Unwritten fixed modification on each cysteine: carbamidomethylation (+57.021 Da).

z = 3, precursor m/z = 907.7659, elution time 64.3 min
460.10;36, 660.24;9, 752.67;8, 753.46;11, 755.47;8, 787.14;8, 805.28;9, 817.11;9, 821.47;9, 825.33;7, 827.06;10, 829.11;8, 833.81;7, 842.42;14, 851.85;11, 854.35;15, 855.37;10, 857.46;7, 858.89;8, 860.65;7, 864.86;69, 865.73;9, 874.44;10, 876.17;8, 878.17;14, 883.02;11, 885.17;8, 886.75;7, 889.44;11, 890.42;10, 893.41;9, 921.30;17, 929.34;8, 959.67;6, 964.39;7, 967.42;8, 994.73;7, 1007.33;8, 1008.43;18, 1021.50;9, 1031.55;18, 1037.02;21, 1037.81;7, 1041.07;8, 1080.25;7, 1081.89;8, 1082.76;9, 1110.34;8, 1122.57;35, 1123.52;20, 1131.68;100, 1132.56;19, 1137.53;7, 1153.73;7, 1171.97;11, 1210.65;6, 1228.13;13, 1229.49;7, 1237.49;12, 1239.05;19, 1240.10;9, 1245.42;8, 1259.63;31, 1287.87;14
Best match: TGPEIREPEEFGETEVGGFTVPDTK (prob. 90%)
Modifications: none
Chemical formula: C119H181N29O44
Monoisotopic mass: 2720.2817 Da
Share of listed intensity explained: 31%
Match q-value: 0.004
Observed mass: 2720.276 Da
Order not shown by the fragments: T1-G17, G18-F19, P22-D23
Fragment ions: 1131.68 [b21 2+], 460.10 [y4], 1122.57 [b21-H2O 2+], 1031.55 [b19 2+], 921.30 [y9 or y17 2+], 842.42 [b15-H2O 2+], 1287.87 [b24 2+], 1237.49 [b23 2+], 660.24 [y6], 1081.89 [b20 2+], 929.34 [b17 2+]

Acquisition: Proteins were proteolysed with trypsin. Fragmentation = CID. Fragment tolerance: 0.5 m/z.